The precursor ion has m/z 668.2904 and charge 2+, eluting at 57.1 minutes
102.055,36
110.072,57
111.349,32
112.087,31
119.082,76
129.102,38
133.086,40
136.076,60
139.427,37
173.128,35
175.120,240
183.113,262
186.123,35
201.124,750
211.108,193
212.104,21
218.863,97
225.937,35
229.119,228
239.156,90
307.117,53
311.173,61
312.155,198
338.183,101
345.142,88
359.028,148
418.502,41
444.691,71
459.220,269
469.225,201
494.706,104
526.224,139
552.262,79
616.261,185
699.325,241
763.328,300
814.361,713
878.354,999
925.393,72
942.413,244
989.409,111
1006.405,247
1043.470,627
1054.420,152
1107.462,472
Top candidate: EVTQDFM(+15.99)MYR - 95%
Modifications: oxidation on M7; Theoretical neutral mass: 1334.5635 Da; Precursor error: +2.0 ppm; Explained intensity: 76%; Cleavages seen: 8 of 9; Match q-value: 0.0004; Measured neutral mass: 1334.566 Da
Peak annotations: 102.06 -> a1 | 112.09 -> R-NH3 immonium | 136.08 -> Y immonium | 175.12 -> y1 | 201.12 -> a2 | 211.11 -> b2-H2O | 229.12 -> b2 | 312.16 -> b3-H2O | 338.18 -> y2 | 345.14 -> int. TQD | 469.23 -> y3 | 494.71 -> y7-H2O²⁺ | 552.26 -> y4-CH4SO | 616.26 -> y4 | 699.33 -> y5-CH4SO | 763.33 -> y5 | 814.36 -> y6-CH4SO | 878.35 -> y6 | 942.41 -> y7-CH4SO | 1006.41 -> y7 | 1043.47 -> y8-CH4SO | 1107.46 -> y8

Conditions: The specimen is from Homo sapiens. Sample details: extract: MHC class I immunoprecipitated peptides. Digestion protocol: none (no protease). Acquired on orbitrap.